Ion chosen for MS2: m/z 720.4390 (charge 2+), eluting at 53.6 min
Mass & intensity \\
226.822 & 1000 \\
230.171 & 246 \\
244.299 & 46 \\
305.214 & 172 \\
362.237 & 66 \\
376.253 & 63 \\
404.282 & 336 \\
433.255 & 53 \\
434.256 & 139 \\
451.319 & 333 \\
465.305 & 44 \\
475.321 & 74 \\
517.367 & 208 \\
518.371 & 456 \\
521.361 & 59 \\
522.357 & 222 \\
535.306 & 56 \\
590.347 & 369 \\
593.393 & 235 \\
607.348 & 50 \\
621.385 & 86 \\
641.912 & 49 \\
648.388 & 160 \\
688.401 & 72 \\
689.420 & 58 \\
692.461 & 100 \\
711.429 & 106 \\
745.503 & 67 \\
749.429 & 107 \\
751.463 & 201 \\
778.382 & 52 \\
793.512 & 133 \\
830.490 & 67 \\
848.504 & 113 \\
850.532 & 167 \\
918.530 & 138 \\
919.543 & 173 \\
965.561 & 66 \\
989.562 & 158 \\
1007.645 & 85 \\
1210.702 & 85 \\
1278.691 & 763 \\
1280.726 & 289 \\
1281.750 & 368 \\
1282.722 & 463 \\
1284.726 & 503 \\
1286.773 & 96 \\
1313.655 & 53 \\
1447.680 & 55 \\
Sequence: (tmtpro)-GLDVGTAAK(tmtpro)
Probability: 0.99
PTMs: a TMTpro tag on the N-terminus and a TMTpro tag on K9 | Elemental formula: C51[13C]14H112N12[15N]4O19 | Monoisotopic mass: 1438.8641 Da | Mass error: -0.4 ppm | Matched intensity: 26% | Backbone bonds with an ion: 7 of 8 | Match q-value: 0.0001 | Protein match: Flagellar biosynthesis protein FlhA (flhA, Q6MI51) | Position in protein: 230-238 | Taxon: Bdellovibrio bacteriovorus
Ions assigned:
m/z 305.214: intact tag
m/z 362.237: b1
m/z 451.319: y1
m/z 475.321: b2
m/z 522.357: y2
m/z 590.347: b3
m/z 593.393: y3
m/z 689.420: b4
m/z 711.429: precursor-H2O^2
m/z 751.463: y5
m/z 850.532: y6
m/z 918.530: b7
m/z 965.561: y7
m/z 989.562: b8
Probable second peptide in the scan: (tmtpro)-ETITVAAK(tmtpro) [z=2] - b2 535.306, b3 648.388, y4 692.461, y5 793.512, b5 848.504, b6 919.543, y7 1007.645

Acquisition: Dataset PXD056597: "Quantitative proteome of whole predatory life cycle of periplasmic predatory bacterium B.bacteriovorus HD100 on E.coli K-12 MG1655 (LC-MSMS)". The biological material was derived from Bdellovibrio bacteriovorus HD100. Protein cleavage by trypsin. Measurements were performed with Orbitrap Fusion Lumos as the instrument.